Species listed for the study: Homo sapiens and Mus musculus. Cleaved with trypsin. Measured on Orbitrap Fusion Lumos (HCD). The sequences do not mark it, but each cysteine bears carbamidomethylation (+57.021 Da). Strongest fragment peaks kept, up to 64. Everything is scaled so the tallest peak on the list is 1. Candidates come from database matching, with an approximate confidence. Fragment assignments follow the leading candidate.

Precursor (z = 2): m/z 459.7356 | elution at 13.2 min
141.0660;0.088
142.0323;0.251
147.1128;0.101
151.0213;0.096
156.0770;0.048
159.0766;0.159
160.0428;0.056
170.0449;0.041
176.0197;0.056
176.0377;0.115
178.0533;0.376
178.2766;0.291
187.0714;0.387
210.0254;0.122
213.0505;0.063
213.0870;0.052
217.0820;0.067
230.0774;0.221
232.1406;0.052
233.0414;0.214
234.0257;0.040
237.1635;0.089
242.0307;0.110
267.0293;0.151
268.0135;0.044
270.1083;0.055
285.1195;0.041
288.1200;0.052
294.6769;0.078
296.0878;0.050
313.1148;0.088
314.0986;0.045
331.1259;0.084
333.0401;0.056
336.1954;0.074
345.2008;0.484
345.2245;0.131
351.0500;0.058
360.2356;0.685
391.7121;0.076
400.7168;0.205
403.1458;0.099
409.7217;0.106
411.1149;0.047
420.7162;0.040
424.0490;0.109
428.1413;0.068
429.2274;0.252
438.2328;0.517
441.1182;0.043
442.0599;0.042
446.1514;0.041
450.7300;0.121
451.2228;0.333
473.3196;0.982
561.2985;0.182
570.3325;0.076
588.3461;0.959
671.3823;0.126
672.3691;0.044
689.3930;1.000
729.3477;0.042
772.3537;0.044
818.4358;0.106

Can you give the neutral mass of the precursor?
(m/z − 1.00728) × 2 = 917.457 Da.

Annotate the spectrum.
- 147.1128: y(1) +K
- 360.2356: y(3) +GR
- 473.3196: y(4) +I
- 237.1635: y(4)^2
- 588.3461: y(5) +D
- 294.6769: y(5)^2
- 689.3930: y(6) +T
- 345.2008: y(6)^2
- 818.4358: y(7) +E
- 409.7217: y(7)^2
- 230.0774: b(2) +(+43.01)-GE
- 331.1259: b(3) +T
- 446.1514: b(4) +D
- 772.3537: b(7) +IGR
- 570.3325: y(5)-H2O
- 671.3823: y(6)-H2O
- 672.3691: y(6)-NH3
- 336.1954: y(6)-H2O^2
- 400.7168: y(7)-H2O^2
- 313.1148: b(3)-H2O
- 428.1413: b(4)-H2O
- 450.7300: precursor-H2O^2
- 451.2228: precursor-NH3^2
- 217.0820: internal TD

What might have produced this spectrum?
(+43.01)-GETDIGRK (probable, 85%)

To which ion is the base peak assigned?
m/z 689.3930 is y(6): the last 6 residues (TDIGRK), charge 1+.

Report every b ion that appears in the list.
b2, b3, b4 and b7.